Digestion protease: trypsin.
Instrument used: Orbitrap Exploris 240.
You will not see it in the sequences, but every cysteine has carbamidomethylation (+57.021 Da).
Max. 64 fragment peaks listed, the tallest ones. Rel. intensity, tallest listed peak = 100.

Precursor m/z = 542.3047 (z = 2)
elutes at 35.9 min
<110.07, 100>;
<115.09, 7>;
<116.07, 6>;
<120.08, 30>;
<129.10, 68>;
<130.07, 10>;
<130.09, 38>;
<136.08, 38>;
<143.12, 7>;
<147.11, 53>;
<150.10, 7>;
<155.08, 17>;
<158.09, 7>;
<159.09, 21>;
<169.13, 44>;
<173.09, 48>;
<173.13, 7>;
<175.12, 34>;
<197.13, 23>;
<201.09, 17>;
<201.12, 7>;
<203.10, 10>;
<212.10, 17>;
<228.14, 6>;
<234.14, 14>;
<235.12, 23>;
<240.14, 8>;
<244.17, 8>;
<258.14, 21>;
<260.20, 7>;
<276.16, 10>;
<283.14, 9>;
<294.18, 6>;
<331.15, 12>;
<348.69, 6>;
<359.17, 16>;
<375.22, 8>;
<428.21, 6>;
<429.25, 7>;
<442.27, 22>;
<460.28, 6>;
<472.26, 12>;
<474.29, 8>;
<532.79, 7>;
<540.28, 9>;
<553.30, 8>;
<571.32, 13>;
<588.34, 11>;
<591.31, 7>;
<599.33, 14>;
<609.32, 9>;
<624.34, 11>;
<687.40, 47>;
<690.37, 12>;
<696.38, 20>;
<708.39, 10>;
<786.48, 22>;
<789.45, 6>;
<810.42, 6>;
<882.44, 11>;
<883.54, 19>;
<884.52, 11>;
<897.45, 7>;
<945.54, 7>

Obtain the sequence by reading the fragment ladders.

Neutral precursor mass: 1082.595 Da, from m/z 542.3047 at charge 2+.

y ladder, read from the C-terminal end, beginning with water plus a proton (19.018):
y1 147.11: +128.09 = K
y2 260.20: +113.09 = L/I
y4 460.28: +200.08 = a gap that fits A + E (order open)
y5 588.34: +128.06 = Q
y6 687.40: +99.06 = V
y7 786.48: +99.08 = V
y8 883.54: +97.06 = P
Delta (MH+ - last y): 200.06 = a gap that fits A + E (order open)

With a proton (1.007) as the starting point, the b ladder from the N-terminus reads:
b2 201.09: +200.08 = a gap that fits A + E (order open)
b ion 624.34: +423.25 = an unresolved gap

Partial sequence: (200.08 Da)PVVQ(200.08 Da)LK. L = Leu or Ile.

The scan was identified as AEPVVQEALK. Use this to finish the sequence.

200.08: AE, 200.080 by calculation
200.08: EA, 200.080 by calculation
Its calculated mass is 1082.597 Da, and the precursor gives 1082.595.

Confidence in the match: confident
Explained peaks:
129.10  y_1-H2O
147.11  y_1
173.09  a_2
687.40  y_6
130.09  y_1-NH3
442.27  y_8^2+
786.48  y_7
883.54  y_8
201.09  b_2
624.34  b_6
588.34  y_5
553.30  internal PVVQE
260.20  y_2
428.21  internal VQEA
460.28  y_4